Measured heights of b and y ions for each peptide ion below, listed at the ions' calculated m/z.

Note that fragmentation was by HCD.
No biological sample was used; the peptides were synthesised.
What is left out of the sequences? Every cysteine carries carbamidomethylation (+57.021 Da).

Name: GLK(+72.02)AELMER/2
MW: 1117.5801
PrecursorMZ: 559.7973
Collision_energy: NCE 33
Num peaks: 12
171.1128 8 b2
175.1190 22 y1
304.1616 4 y2
371.2289 22 b3
435.2020 11 y3
442.2660 2 b4
474.7446 12 y7²⁺
548.2861 23 y4
571.3086 1 b5
677.3287 37 y5
748.3658 100 y6
948.4819 43 y7

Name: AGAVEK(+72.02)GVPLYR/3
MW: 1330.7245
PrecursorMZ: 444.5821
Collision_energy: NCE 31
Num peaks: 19
129.0659 6 b2
175.1190 18 y1
200.1030 11 b3
274.6632 23 y4²⁺
299.1714 5 b4
314.6687 5 b6²⁺
324.1974 1 y5²⁺
338.1823 7 y2
343.1794 2 b7²⁺
428.2140 5 b5
441.2400 1 b9²⁺
451.2664 11 y3
548.3191 100 y4
630.8510 1 y11²⁺
647.3875 1 y5
685.3515 8 b7
704.4090 4 y6
784.4199 11 b8
904.5251 1 y7

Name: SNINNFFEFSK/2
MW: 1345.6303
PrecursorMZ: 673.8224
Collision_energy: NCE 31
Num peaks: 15
147.1128 9 y1
202.0822 100 b2
234.1448 23 y2
315.1663 8 b3
381.2133 41 y3
429.2092 4 b4
510.2558 13 y4
573.2849 3 y9²⁺
657.3243 37 y5
690.3206 1 b6
804.3926 12 y6
918.4356 16 y7
1032.4785 26 y8
1145.5626 8 y9
1200.5320 1 b10

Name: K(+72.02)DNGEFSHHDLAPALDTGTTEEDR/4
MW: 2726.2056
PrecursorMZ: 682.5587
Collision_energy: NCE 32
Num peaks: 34
175.1190 100 y1
290.1459 13 y2
316.1503 15 b2
325.1430 5 y5²⁺
404.1776 1 y7²⁺
419.1885 26 y3
430.1932 8 b3
475.2127 1 b12³⁺
507.5637 7 b13³⁺
548.2311 21 y4
562.7414 9 b9²⁺
604.2755 3 y11²⁺
616.2573 3 b5
620.2549 20 b10²⁺
640.9623 9 b17³⁺
649.2787 42 y5
652.8019 4 y12²⁺
676.7969 15 b11²⁺
712.3155 75 b12²⁺
750.3264 20 y6
760.8419 15 b13²⁺
770.3488 1 b21³⁺
796.3604 51 b14²⁺
807.3479 23 y7
813.3629 11 b22³⁺
852.9025 7 b15²⁺
908.3956 11 y8
910.4159 44 b16²⁺
1023.4225 16 y9
1056.4851 1 y19²⁺
1207.5437 1 y11
1352.5865 2 b11
1423.6237 15 b12
1603.7446 1 y15

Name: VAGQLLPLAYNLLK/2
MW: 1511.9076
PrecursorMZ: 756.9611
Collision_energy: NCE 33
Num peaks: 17
147.1128 6 y1
171.1128 18 b2
228.1343 5 b3
260.1969 3 y2
356.1928 13 b4
373.2809 1 y3
469.2769 8 b5
487.3239 8 y4
582.3610 2 b6
650.3872 8 y5
721.4243 9 y6
834.5084 3 y7
931.5612 100 y8
1044.6451 25 y9
1157.7292 12 y10
1342.8093 4 y12
1413.8464 1 y13

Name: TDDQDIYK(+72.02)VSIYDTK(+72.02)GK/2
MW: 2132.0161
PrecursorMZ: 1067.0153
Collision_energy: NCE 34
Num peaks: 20
147.1128 7 y1
204.1343 26 y2
217.0819 22 b2
332.1089 25 b3
404.2504 39 y3
460.1674 13 b4
505.2980 53 y4
575.1943 60 b5
620.3250 40 y5
688.2784 12 b6
783.3883 58 y6
851.3417 8 b7
896.4724 17 y7
983.5044 100 y8
1051.4579 9 b8
1082.5729 66 y9
1282.6890 39 y10
1445.7522 45 y11
1558.8363 5 y12
1673.8633 7 y13

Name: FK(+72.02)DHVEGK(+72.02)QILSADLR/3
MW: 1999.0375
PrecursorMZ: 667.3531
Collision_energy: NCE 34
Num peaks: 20
175.1190 17 y1
288.2030 100 y2
337.6952 3 y6²⁺
348.1918 4 b2
403.2299 4 y3
463.2187 3 b3
474.2671 8 y4
543.2667 16 b8²⁺
561.2991 74 y5
600.2776 14 b4
607.2960 19 b9²⁺
674.3832 99 y6
699.3461 21 b5
787.4672 44 y7
828.3887 23 b6
885.4101 14 b7
915.5258 22 y8
1085.5262 38 b8
1213.5847 30 b9
1326.6688 5 b10

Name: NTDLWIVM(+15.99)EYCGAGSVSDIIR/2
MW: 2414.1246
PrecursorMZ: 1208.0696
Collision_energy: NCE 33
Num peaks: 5
175.1190 100 y1
216.0979 17 b2
331.1248 35 b3
989.4761 85 b8
1151.0481 77 y20²⁺